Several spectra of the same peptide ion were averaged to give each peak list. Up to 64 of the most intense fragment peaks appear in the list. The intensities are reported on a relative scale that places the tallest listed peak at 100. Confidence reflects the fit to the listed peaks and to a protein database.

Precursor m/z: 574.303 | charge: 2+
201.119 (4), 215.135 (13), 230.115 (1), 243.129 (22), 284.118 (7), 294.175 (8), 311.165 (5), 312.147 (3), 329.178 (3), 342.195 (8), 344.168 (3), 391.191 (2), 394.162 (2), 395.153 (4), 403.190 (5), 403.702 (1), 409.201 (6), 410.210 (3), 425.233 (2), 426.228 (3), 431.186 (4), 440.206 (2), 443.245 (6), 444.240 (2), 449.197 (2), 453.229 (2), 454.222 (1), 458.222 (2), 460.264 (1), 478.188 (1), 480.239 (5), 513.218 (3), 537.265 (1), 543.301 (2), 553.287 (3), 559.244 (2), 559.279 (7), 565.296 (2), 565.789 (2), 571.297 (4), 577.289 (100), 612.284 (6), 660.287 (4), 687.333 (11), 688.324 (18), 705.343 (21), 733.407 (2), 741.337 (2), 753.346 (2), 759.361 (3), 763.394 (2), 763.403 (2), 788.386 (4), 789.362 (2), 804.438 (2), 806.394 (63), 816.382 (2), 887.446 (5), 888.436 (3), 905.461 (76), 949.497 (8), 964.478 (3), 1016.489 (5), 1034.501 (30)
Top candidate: IEVTQPADFK
Est. probability: 0.99
Chemical formula: C52H82N12O17; Calculated mass: 1146.5921 Da; Bond coverage: 8 of 9
What each peak is:
577.29 → y5
905.46 → y8
806.39 → y7
1034.50 → y9
243.13 → b2
705.34 → y6
688.32 → y6-NH3
215.14 → a2
687.33 → y6-H2O
294.18 → y2
342.20 → b3
559.28 → y5-H2O
284.12 → int PAD
409.20 → y3
443.25 → b4
311.17 → int VTQ-H2O
480.24 → y4
1016.49 → y9-H2O
887.45 → y8-H2O
201.12 → int VT
788.39 → y7-H2O
571.30 → b5
431.19 → int PADF
888.44 → y8-NH3
329.18 → int VTQ
553.29 → b5-H2O
410.21 → y3+i
426.23 → int VTQP
344.17 → y6-H2O^2
425.23 → b4-H2O
565.30 → p-H2O^2
458.22 → int EVTQ
789.36 → y7-NH3
391.19 → y3-H2O
565.79 → p-NH3^2
543.30 → a5
453.23 → y8^2
403.70 → y7^2

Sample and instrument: The sample was prepared from Zea mays. Dissociation method: CID.